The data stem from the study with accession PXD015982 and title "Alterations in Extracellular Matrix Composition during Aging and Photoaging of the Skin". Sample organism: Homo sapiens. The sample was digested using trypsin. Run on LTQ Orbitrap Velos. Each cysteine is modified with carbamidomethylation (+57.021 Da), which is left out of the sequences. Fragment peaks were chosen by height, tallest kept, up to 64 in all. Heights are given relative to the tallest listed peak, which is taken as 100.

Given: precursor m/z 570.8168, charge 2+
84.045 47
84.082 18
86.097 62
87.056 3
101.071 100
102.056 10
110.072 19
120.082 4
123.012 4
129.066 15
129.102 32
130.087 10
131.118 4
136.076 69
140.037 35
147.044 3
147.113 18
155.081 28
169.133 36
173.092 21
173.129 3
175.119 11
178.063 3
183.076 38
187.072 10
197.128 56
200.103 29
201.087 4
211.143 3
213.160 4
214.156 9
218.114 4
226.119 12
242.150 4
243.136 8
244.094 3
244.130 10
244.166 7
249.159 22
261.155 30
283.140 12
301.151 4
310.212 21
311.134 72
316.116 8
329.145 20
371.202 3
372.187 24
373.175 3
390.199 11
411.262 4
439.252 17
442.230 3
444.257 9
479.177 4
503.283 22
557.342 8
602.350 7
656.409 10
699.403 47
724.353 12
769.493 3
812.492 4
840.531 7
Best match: EAQLPVIENK [99%]
Chemical formula: C50H85N13O17; Calculated mass: 1139.6186 Da; Mass error: +0.4 ppm; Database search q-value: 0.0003; Source protein: Plasminogen (PLG, P00747); Species: Homo sapiens
Annotated peaks:
84.045 47 imm(E-H2O)
84.082 18 imm(K-NH3)
86.097 62 imm(L/I)
87.056 3 imm(N)
101.071 100 imm(Q)
102.056 10 a1
110.072 19 unassigned
120.082 4 unassigned
123.012 4 unassigned
129.066 15 unassigned
129.102 32 y1-H2O
130.087 10 y1-NH3
131.118 4 unassigned
136.076 69 unassigned
140.037 35 unassigned
147.044 3 unassigned
147.113 18 y1
155.081 28 unassigned
169.133 36 unassigned
173.092 21 a2
173.129 3 unassigned
175.119 11 unassigned
178.063 3 unassigned
183.076 38 b2-H2O
187.072 10 unassigned
197.128 56 unassigned
200.103 29 unassigned
201.087 4 b2
211.143 3 unassigned
213.160 4 unassigned
214.156 9 unassigned
218.114 4 unassigned
226.119 12 unassigned
242.150 4 unassigned
243.136 8 unassigned
244.094 3 unassigned
244.130 10 y2-NH3
244.166 7 unassigned
249.159 22 unassigned
261.155 30 y2
283.140 12 unassigned
301.151 4 a3
310.212 21 int. LPV
311.134 72 b3-H2O
316.116 8 unassigned
329.145 20 b3
371.202 3 unassigned
372.187 24 y3-H2O
373.175 3 y3-NH3
390.199 11 y3
411.262 4 unassigned
439.252 17 unassigned
442.230 3 b4
444.257 9 unassigned
479.177 4 unassigned
503.283 22 y4
557.342 8 unassigned
602.350 7 y5
656.409 10 unassigned
699.403 47 y6
724.353 12 unassigned
769.493 3 unassigned
812.492 4 y7
840.531 7 unassigned